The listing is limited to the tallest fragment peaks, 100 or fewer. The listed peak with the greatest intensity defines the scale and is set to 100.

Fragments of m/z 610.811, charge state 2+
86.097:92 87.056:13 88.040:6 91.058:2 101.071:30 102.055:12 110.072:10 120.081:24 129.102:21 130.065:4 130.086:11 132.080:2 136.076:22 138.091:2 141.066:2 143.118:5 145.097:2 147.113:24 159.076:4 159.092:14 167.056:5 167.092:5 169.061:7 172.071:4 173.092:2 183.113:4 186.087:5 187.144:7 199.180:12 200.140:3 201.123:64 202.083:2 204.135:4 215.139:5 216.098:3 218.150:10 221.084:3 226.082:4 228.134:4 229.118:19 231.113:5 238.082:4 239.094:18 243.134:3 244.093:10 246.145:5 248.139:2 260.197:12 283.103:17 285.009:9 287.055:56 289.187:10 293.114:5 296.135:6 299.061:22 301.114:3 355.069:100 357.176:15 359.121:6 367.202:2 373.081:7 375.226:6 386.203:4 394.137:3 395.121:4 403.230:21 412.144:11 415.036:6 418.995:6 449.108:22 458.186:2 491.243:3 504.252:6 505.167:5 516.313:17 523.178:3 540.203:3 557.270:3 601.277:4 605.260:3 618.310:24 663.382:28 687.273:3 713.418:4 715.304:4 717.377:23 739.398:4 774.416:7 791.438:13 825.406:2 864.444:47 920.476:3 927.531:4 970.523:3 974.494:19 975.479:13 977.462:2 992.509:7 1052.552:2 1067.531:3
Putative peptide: DLQFVNEDLK (prob. 99%)
Modified residues: none; Elemental formula: C54H85N13O19; Monoisotopic mass: 1219.6085 Da; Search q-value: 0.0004; Taxon: Flavobacterium johnsoniae; Measured neutral mass: 1219.607 Da; Order not shown by the fragments: D1-L2, N6-E7
Identified fragments: 86.097 is Imm-L/I, 87.056 is Imm-N, 88.040 is a1, 101.071 is Imm-Q, 102.055 is Imm-E, 120.081 is Imm-F, 129.102 is y1-H2O, 130.086 is y1-NH3, 147.113 is y1, 201.123 is a2, 229.118 is b2, 260.197 is y2, 357.176 is b3, 359.121 is internal NED, 375.226 is y3, 458.186 is internal VNED, 601.277 is y5-NH3, 618.310 is y5, 717.377 is y6, 864.444 is y7, 974.494 is y8-H2O, 975.479 is y8-NH3, 992.509 is y8

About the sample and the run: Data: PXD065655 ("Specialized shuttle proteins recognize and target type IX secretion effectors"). The sample was prepared from Flavobacterium johnsoniae. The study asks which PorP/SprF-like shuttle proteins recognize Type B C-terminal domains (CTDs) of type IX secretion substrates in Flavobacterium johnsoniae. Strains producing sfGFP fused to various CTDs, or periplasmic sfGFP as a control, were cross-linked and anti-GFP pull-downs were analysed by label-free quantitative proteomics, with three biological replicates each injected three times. The sample: strain: CJ1827 (streptomycin-resistant derivative of ATCC 17061); material: cell lysate; medium: Casitone Yeast Extract (CYE); extract: anti-GFP co-immunoprecipitation after DSSO cross-linking. Proteins were digested with trypsin. Spectrometer: Q Exactive Plus. Note that fragments of known charge are reported as if singly charged.